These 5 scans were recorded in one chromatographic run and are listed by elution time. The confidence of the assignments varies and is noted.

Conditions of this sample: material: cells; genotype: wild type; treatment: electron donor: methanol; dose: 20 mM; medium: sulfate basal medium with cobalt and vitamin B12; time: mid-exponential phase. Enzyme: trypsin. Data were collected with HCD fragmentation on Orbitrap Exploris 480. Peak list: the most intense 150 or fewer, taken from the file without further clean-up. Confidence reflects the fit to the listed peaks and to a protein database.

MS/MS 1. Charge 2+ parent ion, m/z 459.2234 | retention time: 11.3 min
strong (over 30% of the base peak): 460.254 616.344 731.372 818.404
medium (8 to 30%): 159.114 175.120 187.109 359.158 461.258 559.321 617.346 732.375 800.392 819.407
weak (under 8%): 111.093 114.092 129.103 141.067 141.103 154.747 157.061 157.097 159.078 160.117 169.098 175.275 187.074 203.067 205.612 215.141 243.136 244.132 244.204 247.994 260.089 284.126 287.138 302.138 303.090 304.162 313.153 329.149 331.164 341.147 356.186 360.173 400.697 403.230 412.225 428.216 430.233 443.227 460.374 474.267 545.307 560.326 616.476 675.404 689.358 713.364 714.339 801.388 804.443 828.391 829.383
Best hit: GEGEAALDR
Confidence: moderate, 75%
Peak identities:
y7: 731.372
y7 iso1: 732.375
y1: 175.120
y3: 403.230
y5: 545.307
a2: 159.078
b2: 187.074
y7-18: 713.364
y4: 474.267
y7-17: 714.339
internal-GEAA: 329.149
Likely also present: VSDGVGVER, 2+, precursor 459.24. Ions: b2 187.109, b3 302.138, y2 304.162, b4 359.158, y4 460.254, y5 559.321, y6 616.344, y8 818.404

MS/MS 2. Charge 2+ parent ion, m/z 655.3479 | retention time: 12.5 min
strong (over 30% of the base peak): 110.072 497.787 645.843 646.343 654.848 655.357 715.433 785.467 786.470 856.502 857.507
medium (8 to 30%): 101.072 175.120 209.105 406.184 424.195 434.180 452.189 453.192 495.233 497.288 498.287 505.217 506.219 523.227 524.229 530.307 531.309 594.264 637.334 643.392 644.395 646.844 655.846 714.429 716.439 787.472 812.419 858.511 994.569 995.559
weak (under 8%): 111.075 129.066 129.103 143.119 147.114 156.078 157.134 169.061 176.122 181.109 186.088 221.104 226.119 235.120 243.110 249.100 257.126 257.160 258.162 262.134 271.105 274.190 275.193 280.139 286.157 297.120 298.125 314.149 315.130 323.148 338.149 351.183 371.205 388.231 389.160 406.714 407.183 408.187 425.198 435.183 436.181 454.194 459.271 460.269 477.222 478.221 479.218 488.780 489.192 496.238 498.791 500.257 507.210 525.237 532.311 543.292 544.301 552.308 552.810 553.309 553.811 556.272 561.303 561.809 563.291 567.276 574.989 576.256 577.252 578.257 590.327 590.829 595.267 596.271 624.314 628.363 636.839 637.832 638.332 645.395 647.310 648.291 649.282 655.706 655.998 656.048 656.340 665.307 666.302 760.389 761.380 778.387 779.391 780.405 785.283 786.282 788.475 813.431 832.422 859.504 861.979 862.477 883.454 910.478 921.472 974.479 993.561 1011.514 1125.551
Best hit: unknown
Some peaks fit a peptide that may have been co-isolated: EGQHAAAIAANVR, 2+, precursor 654.34. Ions: y1 175.120, y2 274.190, b3 315.130, y3 388.231, b4 452.189, y4 459.271, b5 523.227, y5 530.307, b6 594.264, y6 643.392, y7 714.429, b8 778.387, y8 785.467, y9 856.502, y10 993.561

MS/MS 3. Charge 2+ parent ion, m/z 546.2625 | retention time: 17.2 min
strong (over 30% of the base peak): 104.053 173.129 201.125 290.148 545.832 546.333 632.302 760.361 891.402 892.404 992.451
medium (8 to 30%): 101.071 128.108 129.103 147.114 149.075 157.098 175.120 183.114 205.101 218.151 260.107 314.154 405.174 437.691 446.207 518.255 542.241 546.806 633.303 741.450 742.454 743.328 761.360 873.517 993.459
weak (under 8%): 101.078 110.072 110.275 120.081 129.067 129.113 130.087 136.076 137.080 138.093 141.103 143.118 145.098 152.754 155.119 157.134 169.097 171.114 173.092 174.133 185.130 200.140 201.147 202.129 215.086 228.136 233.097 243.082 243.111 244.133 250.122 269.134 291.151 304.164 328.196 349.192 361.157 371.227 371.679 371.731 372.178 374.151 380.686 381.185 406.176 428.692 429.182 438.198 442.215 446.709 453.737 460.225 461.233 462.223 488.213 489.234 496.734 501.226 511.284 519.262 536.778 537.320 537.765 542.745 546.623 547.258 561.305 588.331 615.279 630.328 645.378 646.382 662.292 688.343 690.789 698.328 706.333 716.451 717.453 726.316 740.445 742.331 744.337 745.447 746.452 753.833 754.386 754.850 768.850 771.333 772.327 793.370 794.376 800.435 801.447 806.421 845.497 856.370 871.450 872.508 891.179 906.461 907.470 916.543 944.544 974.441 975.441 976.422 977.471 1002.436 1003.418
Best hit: none found

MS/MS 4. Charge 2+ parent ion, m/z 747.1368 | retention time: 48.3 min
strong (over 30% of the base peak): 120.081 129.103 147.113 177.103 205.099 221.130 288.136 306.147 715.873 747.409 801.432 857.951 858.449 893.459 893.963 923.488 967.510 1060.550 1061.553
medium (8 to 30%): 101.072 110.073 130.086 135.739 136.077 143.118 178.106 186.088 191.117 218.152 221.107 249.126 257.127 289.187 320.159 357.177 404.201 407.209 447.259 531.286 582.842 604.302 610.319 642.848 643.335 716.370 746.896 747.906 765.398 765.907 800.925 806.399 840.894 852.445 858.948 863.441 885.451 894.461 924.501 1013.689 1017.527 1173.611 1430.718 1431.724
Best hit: no confident match
Some peaks fit a peptide that may have been co-isolated: GFTFANAVEQLHAELYSAAAK, 3+, precursor 746.72. Ions: y1 147.113, b2 205.099, y2 218.152, y3 289.187, b3 306.147, y5 447.259, y6 610.319, y8 852.445, y9 923.488, y13 1430.718

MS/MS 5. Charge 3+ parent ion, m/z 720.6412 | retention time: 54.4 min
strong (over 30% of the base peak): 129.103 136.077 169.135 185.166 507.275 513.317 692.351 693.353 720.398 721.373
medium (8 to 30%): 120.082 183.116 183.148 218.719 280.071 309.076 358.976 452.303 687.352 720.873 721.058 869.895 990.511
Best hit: unidentified